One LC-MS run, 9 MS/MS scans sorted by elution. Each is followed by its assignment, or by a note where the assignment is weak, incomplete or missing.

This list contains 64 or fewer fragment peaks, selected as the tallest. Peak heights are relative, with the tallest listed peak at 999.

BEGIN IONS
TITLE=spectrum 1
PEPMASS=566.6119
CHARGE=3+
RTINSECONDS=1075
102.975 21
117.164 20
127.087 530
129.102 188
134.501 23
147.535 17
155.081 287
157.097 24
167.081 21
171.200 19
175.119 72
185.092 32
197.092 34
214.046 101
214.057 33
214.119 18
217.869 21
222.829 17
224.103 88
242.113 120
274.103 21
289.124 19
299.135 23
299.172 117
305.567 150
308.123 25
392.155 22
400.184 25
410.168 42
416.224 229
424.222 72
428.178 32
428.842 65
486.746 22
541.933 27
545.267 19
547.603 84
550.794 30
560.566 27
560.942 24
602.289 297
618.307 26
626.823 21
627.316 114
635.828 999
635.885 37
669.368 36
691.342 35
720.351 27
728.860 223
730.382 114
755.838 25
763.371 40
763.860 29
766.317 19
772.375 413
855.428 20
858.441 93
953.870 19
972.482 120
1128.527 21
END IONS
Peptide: GPSGEP(+15.99)GKNGAKGEP(+15.99)GAR
Conf.: favoured, 75%
Observed mass: 1696.814 Da
Assignments: y1 175.119, y4 416.224, y5 545.267, y6 602.289, y7 730.382, y9 858.441, y10 972.482, y10^2 486.746, y11^2 550.794, y13^2 635.828, y15^2 728.860, y16^2 772.375, y17^3 547.603, b2 155.081, b3 242.113, b4 299.135, b5 428.178, y13-H2O^2 626.823, y13-NH3^2 627.316, y14-H2O^2 691.342, y15-NH3^2 720.351, y16-H2O^2 763.371, y16-NH3^2 763.860, b3-H2O 224.103, b5-H2O 410.168, a2 127.087, a3 214.119, a5 400.184, PS-CO internal 157.097, PS-H2O internal 167.081, PS internal 185.092, SGE internal 274.103, P(+15.99)GK internal 299.172

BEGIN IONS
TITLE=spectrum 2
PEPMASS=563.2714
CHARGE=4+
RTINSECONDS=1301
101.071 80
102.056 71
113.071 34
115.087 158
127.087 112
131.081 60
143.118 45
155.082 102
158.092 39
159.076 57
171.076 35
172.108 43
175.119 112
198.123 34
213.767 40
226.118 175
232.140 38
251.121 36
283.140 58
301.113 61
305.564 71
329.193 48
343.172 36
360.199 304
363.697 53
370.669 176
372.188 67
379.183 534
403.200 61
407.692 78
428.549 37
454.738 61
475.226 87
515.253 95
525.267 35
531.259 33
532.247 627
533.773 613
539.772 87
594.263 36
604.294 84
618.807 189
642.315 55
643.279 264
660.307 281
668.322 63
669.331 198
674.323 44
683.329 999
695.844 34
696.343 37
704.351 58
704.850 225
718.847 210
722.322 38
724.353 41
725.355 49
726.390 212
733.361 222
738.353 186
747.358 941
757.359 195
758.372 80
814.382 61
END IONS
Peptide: GTP(+15.99)GVRGPRGDP(+15.99)GEAGPQGDQGR
Conf.: uncertain, 60%
Observed mass: 2249.056 Da
Assignments: y1 175.119, y2 232.140, y3 360.199, y4 475.226, y5 532.247, y6 660.307, y7 757.359, y7^2 379.183, y8 814.382, y8^2 407.692, b2 159.076, b11^2 533.773, b13^2 618.807, b14^2 683.329, b15^2 718.847, b16^2 747.358, y1-NH3 158.092, y3-NH3 343.172, y6-NH3 643.279, y7-NH3^2 370.669, b14-H2O^2 674.323, b16-H2O^2 738.353, a2 131.081, GP-CO internal 127.087, GP internal 155.082, P(+15.99)G internal 171.076, PQ-CO internal 198.123, PQ internal 226.118, GPQ internal 283.140, QGD internal 301.113, imm(Q) 101.071, imm(E) 102.056

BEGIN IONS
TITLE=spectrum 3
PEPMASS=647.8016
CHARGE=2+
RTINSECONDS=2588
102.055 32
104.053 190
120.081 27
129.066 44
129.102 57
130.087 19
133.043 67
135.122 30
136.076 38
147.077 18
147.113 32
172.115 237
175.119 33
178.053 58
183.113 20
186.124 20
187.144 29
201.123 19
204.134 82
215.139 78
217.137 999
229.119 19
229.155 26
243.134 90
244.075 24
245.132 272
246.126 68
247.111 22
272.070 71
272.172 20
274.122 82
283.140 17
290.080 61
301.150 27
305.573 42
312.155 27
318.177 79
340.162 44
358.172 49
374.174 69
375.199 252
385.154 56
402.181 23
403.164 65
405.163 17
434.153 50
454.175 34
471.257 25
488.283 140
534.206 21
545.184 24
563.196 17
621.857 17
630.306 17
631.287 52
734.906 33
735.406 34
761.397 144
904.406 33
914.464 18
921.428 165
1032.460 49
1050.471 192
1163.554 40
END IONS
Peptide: MLEC(+57.02)LC(+57.02)LGNGK
Conf.: secure, 99%
Elemental formula: C52H91N15O17S3; Theoretical neutral mass: 1293.5880 Da; Explained intensity: 79%; Cleavages seen: 9 of 10; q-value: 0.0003; Observed mass: 1293.589 Da; Order taken from the database: L5-C6
Assignments: y1 147.113, y2 204.134, y3 318.177, y4 375.199, y5 488.283, y7 761.397, y8 921.428, y9 1050.471, y10 1163.554, b2 245.132, b3 374.174, b4 534.206, y1-H2O 129.102, y1-NH3 130.087, y2-H2O 186.124, y3-NH3 301.150, y4-NH3 358.172, y5-NH3 471.257, y6-NH3 631.287, y8-NH3 904.406, y9-H2O 1032.460, a2 217.137, LE-CO internal 215.139, LE internal 243.134, C(+57.02)L-CO internal 246.126, EC(+57.02)-H2O internal 272.070, C(+57.02)L internal 274.122, EC(+57.02) internal 290.080, LEC(+57.02)-H2O internal 385.154, LEC(+57.02) internal 403.164, C(+57.02)LC(+57.02) internal 434.153, EC(+57.02)LC(+57.02) internal 563.196, imm(E) 102.055, imm(M) 104.053, imm(C(cam)) 133.043

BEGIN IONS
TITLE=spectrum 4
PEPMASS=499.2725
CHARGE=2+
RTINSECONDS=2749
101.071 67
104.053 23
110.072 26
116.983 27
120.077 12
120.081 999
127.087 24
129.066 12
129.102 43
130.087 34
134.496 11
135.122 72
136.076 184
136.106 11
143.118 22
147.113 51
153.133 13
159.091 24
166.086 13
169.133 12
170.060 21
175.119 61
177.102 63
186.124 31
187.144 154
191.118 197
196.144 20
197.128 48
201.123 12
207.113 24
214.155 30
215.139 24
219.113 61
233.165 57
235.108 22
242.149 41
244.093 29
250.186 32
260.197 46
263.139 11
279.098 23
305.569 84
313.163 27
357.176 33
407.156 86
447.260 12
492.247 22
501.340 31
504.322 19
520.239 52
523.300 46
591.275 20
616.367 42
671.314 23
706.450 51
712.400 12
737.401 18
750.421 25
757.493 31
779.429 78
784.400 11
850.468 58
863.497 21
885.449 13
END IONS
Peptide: FAYN(+0.98)QLIK
Conf.: probable, 90%
Elemental formula: C48H72N10O13; Theoretical neutral mass: 996.5280 Da; Explained intensity: 64%; Cleavages seen: 6 of 7; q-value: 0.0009; Observed mass: 996.530 Da; Order taken from the database: Q5-L6
Assignments: y1 147.113, y2 260.197, y4 501.340, y5 616.367, y6 779.429, y7 850.468, b2 219.113, y1-H2O 129.102, y1-NH3 130.087, a2 191.118, AY-CO internal 207.113, QL-CO internal 214.155, AY internal 235.108, QL internal 242.149, N(+0.98)Q internal 244.093, YN(+0.98) internal 279.098, N(+0.98)QL internal 357.176, YN(+0.98)Q internal 407.156, YN(+0.98)QL internal 520.239, imm(Q) 101.071, imm(F) 120.081, imm(Y) 136.076

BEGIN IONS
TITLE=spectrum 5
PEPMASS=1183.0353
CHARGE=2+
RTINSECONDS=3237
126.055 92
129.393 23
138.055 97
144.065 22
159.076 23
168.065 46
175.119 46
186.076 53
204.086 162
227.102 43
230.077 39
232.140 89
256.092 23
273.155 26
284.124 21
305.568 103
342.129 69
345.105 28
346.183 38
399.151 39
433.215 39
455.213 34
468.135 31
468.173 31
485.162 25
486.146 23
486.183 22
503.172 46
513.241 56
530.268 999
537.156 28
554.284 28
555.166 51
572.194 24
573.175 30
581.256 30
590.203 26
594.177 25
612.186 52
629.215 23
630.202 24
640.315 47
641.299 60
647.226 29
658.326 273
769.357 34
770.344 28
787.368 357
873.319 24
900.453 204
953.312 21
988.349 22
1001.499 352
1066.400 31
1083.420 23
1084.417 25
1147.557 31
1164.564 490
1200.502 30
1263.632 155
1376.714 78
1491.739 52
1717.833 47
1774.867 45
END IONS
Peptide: GTDNDSGPEDLVYTIEQPSNGR as its M+1 isotope
Conf.: secure, 99%
Elemental formula: C97H150N28O41; Theoretical neutral mass: 2363.0513 Da; Explained intensity: 81%; Cleavages seen: 17 of 21; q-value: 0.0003; Observed mass: 2364.056 Da (M+1 peak); Order taken from the database: G1-T2, D3-D5, P8-E9
Assignments: y1 175.119, y2 232.140, y3 346.183, y4 433.215, y5 530.268, y6 658.326, y7 787.368, y8 900.453, y9 1001.499, y10 1164.564, y11 1263.632, y12 1376.714, y13 1491.739, y15 1717.833, y16 1774.867, b2 159.076, b5 503.172, b6 590.203, b7 647.226, b9 873.319, b10 988.349, b12 1200.502, y5-NH3 513.241, y6-H2O 640.315, y6-NH3 641.299, y7-H2O 769.357, y7-NH3 770.344, b3-H2O 256.092, b5-H2O 485.162, b5-NH3 486.146, b6-H2O 572.194, b6-NH3 573.175, b7-H2O 629.215, b7-NH3 630.202, b11-H2O 1083.420, PE internal 227.102, DN internal 230.077, GPE internal 284.124, PED internal 342.129, DND internal 345.105, GPED internal 399.151, PEDL internal 455.213, PEDLV internal 554.284, b11-H2O isotope 1084.417

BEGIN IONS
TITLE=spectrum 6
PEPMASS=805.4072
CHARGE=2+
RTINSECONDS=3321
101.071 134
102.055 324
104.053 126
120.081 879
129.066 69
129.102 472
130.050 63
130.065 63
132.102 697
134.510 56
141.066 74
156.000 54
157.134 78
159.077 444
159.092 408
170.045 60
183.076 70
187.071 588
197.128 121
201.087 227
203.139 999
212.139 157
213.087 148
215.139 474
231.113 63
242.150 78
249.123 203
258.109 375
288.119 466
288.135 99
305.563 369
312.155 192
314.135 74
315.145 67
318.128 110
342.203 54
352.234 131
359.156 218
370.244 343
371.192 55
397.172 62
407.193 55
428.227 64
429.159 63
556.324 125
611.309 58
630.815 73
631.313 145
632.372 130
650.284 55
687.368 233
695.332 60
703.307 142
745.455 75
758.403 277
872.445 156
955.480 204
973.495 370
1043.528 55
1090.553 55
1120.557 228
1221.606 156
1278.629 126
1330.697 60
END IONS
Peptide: KLQWMAGGTFTGEAL
Conf.: secure, 99%
Elemental formula: C73H112N18O21S; Theoretical neutral mass: 1608.7970 Da; Explained intensity: 75%; Cleavages seen: 11 of 14; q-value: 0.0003; Observed mass: 1608.800 Da; Order taken from the database: K1-Q3
Assignments: y1 132.102, y2 203.139, b3 370.244, b4 556.324, b5 687.368, b6 758.403, b8 872.445, b9 973.495, b10 1120.557, b11 1221.606, b11^2 611.309, b12 1278.629, y4-H2O 371.192, b3-H2O 352.234, b9-H2O 955.480, b12-H2O^2 630.815, b12-NH3^2 631.313, b13-H2O^2 695.332, AG internal 129.066, GT-H2O internal 141.066, GT internal 159.077, EA-H2O internal 183.076, GE internal 187.071, EA internal 201.087, TF-H2O internal 231.113, LQ internal 242.150, TF internal 249.123, GEA internal 258.109, TGE internal 288.119, QW internal 315.145, WM internal 318.128, TGEA internal 359.156, GTFT internal 407.193, LQW internal 428.227, imm(Q) 101.071, imm(E) 102.055, imm(M) 104.053, imm(F) 120.081, imm(W) 159.092

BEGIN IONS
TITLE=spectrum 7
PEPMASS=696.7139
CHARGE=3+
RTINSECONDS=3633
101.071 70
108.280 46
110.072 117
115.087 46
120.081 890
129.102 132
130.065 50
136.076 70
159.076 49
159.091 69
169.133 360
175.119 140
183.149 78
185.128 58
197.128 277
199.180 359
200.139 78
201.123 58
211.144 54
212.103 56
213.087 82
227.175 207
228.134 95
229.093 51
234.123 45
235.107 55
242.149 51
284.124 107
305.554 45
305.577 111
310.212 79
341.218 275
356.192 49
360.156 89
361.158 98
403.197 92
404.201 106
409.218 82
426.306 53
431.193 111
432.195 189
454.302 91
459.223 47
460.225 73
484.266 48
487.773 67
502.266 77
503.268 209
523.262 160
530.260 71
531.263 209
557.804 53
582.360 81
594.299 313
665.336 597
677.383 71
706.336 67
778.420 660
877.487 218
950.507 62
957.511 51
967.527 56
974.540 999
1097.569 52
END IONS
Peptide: LLNLQR(+0.98)NNFPVLAANSFR
Conf.: secure, 98%
Elemental formula: C94H150N28O26; Theoretical neutral mass: 2087.1276 Da; Explained intensity: 71%; Cleavages seen: 13 of 17; Observed mass: 2087.120 Da; Order taken from the database: R6-N8, S16-F17
Assignments: y1 175.119, y3 409.218, y4 523.262, y5 594.299, y6 665.336, y7 778.420, y8 877.487, y9 974.540, y9^2 487.773, b2 227.175, b3 341.218, b4 454.302, b5 582.360, b8 967.527, b8^2 484.266, b9^2 557.804, b17^2 957.511, b8-NH3 950.507, b9-NH3 1097.569, a2 199.180, a4 426.306, PV-CO internal 169.133, LA internal 185.128, PV internal 197.128, LN-CO internal 200.139, LN internal 228.134, NN internal 229.093, SF internal 235.107, LQ internal 242.149, PVL internal 310.212, NLQ internal 356.192, imm(Q) 101.071, imm(F) 120.081

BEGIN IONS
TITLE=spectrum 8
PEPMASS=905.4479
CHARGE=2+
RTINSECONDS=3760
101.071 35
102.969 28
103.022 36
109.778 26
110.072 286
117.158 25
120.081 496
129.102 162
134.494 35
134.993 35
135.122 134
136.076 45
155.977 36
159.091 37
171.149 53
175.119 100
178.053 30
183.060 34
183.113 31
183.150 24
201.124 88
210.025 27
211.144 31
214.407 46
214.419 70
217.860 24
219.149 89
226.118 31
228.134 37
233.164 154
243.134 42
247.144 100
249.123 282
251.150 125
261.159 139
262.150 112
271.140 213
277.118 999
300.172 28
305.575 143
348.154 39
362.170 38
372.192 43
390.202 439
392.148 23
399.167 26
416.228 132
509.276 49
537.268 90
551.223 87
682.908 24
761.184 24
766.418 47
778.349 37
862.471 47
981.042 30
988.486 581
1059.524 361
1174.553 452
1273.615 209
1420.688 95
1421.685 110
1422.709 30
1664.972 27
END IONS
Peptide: FEIFVDAPLNIC(+57.02)ESR
Conf.: secure, 99%
Elemental formula: C81H124N20O25S; Theoretical neutral mass: 1808.8767 Da; Explained intensity: 69%; Cleavages seen: 10 of 14; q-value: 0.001; Observed mass: 1808.881 Da; Order taken from the database: F1-E2, P8-L9, N10-I11, C12-E13
Assignments: y1 175.119, y2 262.150, y4 551.223, y6 778.349, y8 988.486, y9 1059.524, y10 1174.553, y11 1273.615, y12 1420.688, b2 277.118, b3 390.202, b4 537.268, b3-H2O 372.192, a2 249.123, a4 509.276, PL-CO internal 183.150, PL internal 211.144, FV-CO internal 219.149, LN internal 228.134, IF-CO internal 233.164, EI internal 243.134, FV internal 247.144, IF internal 261.159, FVD internal 362.170, imm(F) 120.081, y12 isotope 1421.685

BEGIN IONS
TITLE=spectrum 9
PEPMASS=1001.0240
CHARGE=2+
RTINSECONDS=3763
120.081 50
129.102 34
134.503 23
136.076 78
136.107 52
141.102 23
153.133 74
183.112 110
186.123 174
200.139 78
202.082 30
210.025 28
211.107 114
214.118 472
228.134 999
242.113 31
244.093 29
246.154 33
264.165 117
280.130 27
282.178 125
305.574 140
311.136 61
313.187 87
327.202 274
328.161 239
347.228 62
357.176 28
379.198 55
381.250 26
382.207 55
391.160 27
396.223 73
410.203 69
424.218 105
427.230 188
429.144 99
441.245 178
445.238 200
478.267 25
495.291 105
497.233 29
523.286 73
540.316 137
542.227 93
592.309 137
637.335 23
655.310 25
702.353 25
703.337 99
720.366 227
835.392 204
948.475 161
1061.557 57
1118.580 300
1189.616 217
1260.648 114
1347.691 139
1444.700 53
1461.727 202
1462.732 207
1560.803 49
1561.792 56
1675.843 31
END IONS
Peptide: INVNVNSAAGLLDQFYEK(+6.02)
Conf.: secure, 99%
Elemental formula: C83[13C]6H139N23O29; Theoretical neutral mass: 2000.0310 Da; Explained intensity: 83%; Cleavages seen: 16 of 17; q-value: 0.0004; Observed mass: 2000.033 Da; Order taken from the database: I1-N2
Assignments: y1 153.133, y2 282.178, y3 445.238, y4 592.309, y5 720.366, y6 835.392, y7 948.475, y8 1061.557, y9 1118.580, y10 1189.616, y11 1260.648, y12 1347.691, y13 1461.727, y14 1560.803, b2 228.134, b3 327.202, b4 441.245, b5 540.316, y1-NH3 136.107, y2-H2O 264.165, y3-H2O 427.230, y5-H2O 702.353, y5-NH3 703.337, y13-NH3 1444.700, b2-NH3 211.107, b4-NH3 424.218, b5-NH3 523.286, b6-NH3 637.335, a2 200.139, NV-CO internal 186.123, NS internal 202.082, NV internal 214.118, DQ internal 244.093, FY internal 311.136, VNV internal 313.187, NVN internal 328.161, LDQ internal 357.176, DQF internal 391.160, imm(F) 120.081, imm(Y) 136.076, y13 isotope 1462.732

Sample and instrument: The biological material was derived from Mus musculus. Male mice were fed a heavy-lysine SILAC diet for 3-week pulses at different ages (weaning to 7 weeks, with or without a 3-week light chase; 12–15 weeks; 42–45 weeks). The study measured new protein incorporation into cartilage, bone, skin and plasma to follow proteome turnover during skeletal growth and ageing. Sample details: treatment: pulsed SILAC heavy lysine diet. The peptides result from digestion with trypsin. Fragmentation = HCD.